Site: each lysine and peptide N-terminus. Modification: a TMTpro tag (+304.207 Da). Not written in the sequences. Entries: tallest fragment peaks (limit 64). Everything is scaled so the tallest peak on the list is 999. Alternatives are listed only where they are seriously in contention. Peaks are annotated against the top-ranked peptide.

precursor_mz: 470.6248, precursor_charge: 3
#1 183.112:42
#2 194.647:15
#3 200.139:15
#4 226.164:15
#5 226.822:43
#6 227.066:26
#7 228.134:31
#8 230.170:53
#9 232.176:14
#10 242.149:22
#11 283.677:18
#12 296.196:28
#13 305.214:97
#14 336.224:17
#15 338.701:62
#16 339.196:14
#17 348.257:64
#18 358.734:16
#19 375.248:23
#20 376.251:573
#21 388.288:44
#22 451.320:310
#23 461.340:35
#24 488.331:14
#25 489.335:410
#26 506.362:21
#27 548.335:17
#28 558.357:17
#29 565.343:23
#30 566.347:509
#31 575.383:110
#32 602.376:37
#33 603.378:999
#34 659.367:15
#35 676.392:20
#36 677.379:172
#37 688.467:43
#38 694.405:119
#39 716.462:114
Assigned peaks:
  451.320 y1 +K
  226.164 y1^2
  566.347 y2 +D
  283.677 y2^2
  694.405 y3 +Q
  376.251 b1 +A
  489.335 b2 +L
  603.378 b3 +N
  716.462 b4 +L
  548.335 y2-H2O
  676.392 y3-H2O
  677.379 y3-NH3
  338.701 y3-H2O^2
  339.196 y3-NH3^2
  348.257 a1
  461.340 a2
  575.383 a3
  688.467 a4
  200.139 int LN-CO
  228.134 int LN
  242.149 int LQ
  305.214 cleaved tag
Sequences that fit:
- ALNLQDK, secure, 99%
PTMs: only the fixed ones | Monoisotopic mass: 1408.8535 Da | Matched intensity: 89% | Bond coverage: 6 of 6 | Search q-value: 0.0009 | Precursor neutral mass: 1408.853 Da

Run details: Digestion protease: trypsin. MS instrument: Orbitrap Fusion Lumos.